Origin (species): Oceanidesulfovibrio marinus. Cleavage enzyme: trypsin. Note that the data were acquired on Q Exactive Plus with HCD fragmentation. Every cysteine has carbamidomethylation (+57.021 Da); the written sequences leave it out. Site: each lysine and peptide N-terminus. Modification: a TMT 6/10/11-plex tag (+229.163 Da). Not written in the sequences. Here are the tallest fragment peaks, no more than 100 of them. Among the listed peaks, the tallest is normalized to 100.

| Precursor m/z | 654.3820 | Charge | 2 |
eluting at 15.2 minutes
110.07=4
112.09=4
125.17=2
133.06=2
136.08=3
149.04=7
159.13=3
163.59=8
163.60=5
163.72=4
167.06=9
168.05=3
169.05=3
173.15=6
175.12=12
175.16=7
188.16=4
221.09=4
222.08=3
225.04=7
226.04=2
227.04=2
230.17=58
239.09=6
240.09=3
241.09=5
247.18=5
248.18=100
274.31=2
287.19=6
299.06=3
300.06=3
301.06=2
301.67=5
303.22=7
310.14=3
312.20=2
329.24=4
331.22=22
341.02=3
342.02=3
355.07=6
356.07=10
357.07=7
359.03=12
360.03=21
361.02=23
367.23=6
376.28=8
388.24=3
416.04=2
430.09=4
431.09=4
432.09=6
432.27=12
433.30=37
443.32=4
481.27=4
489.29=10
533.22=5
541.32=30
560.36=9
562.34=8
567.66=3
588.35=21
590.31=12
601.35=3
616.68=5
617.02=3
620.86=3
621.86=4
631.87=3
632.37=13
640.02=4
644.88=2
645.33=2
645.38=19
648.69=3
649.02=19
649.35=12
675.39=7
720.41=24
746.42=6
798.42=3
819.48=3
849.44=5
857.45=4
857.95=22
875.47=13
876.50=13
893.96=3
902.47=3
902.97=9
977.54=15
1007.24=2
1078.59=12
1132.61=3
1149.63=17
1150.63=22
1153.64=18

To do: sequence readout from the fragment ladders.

With m/z 654.3820 and charge 2+, the precursor has a neutral mass of 1306.749 Da.

Reading the y ions from the C-terminus, with water plus a proton (19.018) as the start:
y1 376.28: +357.26 = K(+229.16)
y2 433.30: +57.02 = G
y3 562.34: +129.04 = E
y5 720.41: +158.07 = a gap (could be A + S, or G + T, in either order)
y6 819.48: +99.07 = V
y7 876.50: +57.02 = G
y8 977.54: +101.04 = T
What is left from the last y ion to MH+: 330.22 = T with the terminal +229.16

The b series is read from the N-terminus and starts from a proton (1.007):
b1 331.22: +330.21 = T with the terminal +229.16
b2 432.27: +101.05 = T
b3 489.29: +57.02 = G
b4 588.35: +99.06 = V
b5 675.39: +87.04 = S
b6 746.42: +71.03 = A
b7 875.47: +129.05 = E
Taking water and the last b ion from MH+ leaves 414.28 = a gap (could be G + K(+229.16), in either order)

The peptide comes out as TTGVSAEGK, calculated mass 1306.750 Da.

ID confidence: 99%
Interpreted peaks:
- y1, 376.28
- y2, 433.30
- y3, 562.34
- y5, 720.41
- y6, 819.48
- y7, 876.50
- y8, 977.54
- b1, 331.22
- b2, 432.27
- b3, 489.29
- b4, 588.35
- b5, 675.39
- b6, 746.42
- b7, 875.47
- a1, 303.22
- a4, 560.36
- precursor-H2O²⁺, 645.38
- cleaved tag, 230.17